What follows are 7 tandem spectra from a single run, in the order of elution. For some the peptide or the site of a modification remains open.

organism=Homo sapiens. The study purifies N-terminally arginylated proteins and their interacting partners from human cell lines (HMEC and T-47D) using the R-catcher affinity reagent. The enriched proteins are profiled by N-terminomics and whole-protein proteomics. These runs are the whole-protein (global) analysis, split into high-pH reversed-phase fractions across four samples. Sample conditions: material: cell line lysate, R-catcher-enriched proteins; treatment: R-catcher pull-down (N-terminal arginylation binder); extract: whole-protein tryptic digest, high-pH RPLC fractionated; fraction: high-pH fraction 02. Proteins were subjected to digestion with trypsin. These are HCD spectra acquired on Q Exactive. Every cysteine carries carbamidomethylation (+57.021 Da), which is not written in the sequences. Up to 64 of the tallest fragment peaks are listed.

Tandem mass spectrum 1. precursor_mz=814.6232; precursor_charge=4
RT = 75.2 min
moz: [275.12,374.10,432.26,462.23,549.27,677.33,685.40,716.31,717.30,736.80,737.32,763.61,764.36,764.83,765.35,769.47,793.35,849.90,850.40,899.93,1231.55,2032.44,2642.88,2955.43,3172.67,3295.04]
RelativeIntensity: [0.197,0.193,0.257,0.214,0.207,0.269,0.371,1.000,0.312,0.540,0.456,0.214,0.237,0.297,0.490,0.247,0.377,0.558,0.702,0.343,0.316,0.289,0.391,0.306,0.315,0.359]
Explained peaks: y(4)+ = 462.23, y(5)+ = 549.27, y(6)+ = 677.33, y(7)+ = 764.36, b(13)++ = 736.80, b(14)++ = 793.35, b(15)++ = 849.90, y(22)-H2O++ = 1231.55, b(15)++ 13C = 850.40
Possible sequences:
  SSTHPQHNPNENEILVADTYDQSQSPM(ox)AK selected as M+1 (very likely)
Residues the ladder does not order: S1-E13, V16-Q22, P26-K29

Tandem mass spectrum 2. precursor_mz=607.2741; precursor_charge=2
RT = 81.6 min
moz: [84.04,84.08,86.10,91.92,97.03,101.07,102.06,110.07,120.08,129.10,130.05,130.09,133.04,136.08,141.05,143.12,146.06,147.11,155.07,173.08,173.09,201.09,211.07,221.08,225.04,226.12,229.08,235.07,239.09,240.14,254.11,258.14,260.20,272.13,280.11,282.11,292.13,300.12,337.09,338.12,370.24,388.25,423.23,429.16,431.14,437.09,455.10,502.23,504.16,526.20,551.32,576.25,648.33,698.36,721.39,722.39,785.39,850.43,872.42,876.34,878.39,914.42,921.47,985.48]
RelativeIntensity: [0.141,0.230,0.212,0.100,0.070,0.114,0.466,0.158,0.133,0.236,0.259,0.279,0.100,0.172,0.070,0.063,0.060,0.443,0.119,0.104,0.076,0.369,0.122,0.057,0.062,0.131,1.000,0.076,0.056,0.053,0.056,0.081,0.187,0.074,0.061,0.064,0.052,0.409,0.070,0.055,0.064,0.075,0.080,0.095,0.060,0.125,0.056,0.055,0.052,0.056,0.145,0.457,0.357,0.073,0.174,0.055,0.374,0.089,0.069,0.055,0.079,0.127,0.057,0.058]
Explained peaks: y(1)+ = 147.11, y(2)+ = 260.20, y(3)+ = 388.25, y(4)+ = 551.32, y(5)+ = 698.36, y(6)+ = 785.39, y(7)+ = 914.42, y(8)+ = 985.48, b(2)+ = 229.08, b(3)+ = 300.12, b(4)+ = 429.16, y(1)-H2O+ = 129.10, y(1)-NH3+ = 130.09, y(3)-H2O+ = 370.24, y(7)-CH4SO+ = 850.43, y(8)-CH4SO+ = 921.47, b(2)-H2O+ = 211.07, b(3)-H2O+ = 282.11, a(2)+ = 201.09, a(3)+ = 272.13, int SM(ox) = 235.07, int YQ = 292.13, E-H2O immonium = 84.04, K-NH3 immonium = 84.08, L/I immonium = 86.10, Q immonium = 101.07, E immonium = 102.06, Y immonium = 136.08
Possible sequences:
  (fo)-AEAESM(ox)YQIK (likely)

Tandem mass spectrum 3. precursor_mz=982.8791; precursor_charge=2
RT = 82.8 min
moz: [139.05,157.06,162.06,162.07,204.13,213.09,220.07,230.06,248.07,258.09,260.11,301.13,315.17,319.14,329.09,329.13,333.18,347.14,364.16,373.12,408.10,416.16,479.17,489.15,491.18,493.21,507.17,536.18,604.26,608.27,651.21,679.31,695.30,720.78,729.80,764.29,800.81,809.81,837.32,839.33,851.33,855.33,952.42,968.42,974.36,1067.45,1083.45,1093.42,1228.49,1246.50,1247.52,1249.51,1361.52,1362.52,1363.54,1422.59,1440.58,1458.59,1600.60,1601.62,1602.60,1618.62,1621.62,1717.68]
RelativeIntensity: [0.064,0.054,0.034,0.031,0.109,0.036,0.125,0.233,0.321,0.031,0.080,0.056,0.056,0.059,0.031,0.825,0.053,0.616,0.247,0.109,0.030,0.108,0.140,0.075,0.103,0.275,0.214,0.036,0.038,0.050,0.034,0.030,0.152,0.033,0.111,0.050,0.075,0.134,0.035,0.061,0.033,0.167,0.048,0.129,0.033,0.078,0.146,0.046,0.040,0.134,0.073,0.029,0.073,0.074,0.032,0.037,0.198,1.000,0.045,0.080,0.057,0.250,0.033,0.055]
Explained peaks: -
Possible sequences: none found

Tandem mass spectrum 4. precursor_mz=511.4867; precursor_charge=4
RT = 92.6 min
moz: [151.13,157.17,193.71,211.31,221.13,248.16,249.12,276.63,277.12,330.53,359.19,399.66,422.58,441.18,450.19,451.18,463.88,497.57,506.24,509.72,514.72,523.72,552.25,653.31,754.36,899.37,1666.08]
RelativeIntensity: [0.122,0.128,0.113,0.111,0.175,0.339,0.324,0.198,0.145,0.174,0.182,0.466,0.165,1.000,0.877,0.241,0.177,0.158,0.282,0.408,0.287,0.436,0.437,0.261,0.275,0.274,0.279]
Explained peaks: y(2)+ = 248.16, y(4)+ = 506.24, y(5)+ = 653.31, y(6)+ = 754.36, b(4)+ = 552.25, b(4)++ = 276.63, b(6)++ = 399.66, b(7)+ = 899.37, b(7)++ = 450.19, b(8)++ = 523.72, b(11)+++ = 463.88, y(3)-H2O+ = 359.19, b(7)-H2O++ = 441.18, b(8)-H2O++ = 514.72, int TF-CO = 221.13, int TF = 249.12, int FE = 277.12
Possible sequences:
  REEHMDTFIETFEETK selected as M+1 (near certain)
Residues the ladder does not order: R1-H4, M5-D6, I9-E10, T15-K16

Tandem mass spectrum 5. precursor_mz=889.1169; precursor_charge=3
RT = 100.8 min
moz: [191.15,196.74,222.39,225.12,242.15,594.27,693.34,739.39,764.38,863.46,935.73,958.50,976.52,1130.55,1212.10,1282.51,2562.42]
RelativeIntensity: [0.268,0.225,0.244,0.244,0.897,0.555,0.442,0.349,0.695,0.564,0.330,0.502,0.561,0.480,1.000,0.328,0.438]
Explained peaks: y(6)+ = 594.27, y(7)+ = 693.34, y(8)+ = 764.38, y(9)+ = 863.46, y(10)+ = 976.52, y(22)++ = 1130.55, y(23)++ = 1212.10, b(2)+ = 242.15, b(2)-NH3+ = 225.12
Possible sequences:
  LQYSEEPAGREDSLILVAVSSSGEK selected as M+1 (very likely)
Residues the ladder does not order: L1-Q2, S4-I15, S20-K25

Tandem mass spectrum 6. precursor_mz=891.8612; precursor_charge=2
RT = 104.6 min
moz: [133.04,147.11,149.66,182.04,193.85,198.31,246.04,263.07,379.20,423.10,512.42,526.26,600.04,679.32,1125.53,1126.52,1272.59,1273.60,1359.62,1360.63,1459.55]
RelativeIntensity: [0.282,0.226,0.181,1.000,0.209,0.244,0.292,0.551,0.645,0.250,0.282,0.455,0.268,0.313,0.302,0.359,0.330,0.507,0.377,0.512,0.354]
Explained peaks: y(1)+ = 147.11, y(3)+ = 379.20, y(4)+ = 526.26, y(9)+ = 1125.53, y(10)+ = 1272.59, y(11)+ = 1359.62, b(2)+ = 263.07, b(3)+ = 423.10, C(cam) immonium = 133.04, y(9)+ 13C = 1126.52, y(11)+ 13C = 1360.63
Possible sequences:
  DM(ox)CSFDNEQLFTMK selected as M+1 (near certain)
Residues the ladder does not order: D1-M2, D6-L10, T12-M13

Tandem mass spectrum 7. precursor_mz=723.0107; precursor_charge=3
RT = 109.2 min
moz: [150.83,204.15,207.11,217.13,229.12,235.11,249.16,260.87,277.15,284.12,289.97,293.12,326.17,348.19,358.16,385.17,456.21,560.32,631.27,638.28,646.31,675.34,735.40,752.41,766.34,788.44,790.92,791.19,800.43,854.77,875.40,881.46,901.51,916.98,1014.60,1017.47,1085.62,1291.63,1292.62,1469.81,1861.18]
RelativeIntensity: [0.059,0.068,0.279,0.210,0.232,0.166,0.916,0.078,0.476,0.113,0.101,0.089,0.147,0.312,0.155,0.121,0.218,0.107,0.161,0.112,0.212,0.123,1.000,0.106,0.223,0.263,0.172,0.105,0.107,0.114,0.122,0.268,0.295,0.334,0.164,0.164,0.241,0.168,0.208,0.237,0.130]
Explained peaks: y(5)+ = 638.28, y(6)+ = 766.34, y(11)+ = 1291.63, y(11)++ = 646.31, b(2)+ = 229.12, b(3)+ = 358.16, b(5)+ = 631.27, b(7)+ = 875.40
Possible sequences:
  VEELCPFPLDSLQQEM(ox)SK selected as M+1 (very likely)
Residues the ladder does not order: V1-E2, L4-C5, P6-F7, P8-L12, Q14-K18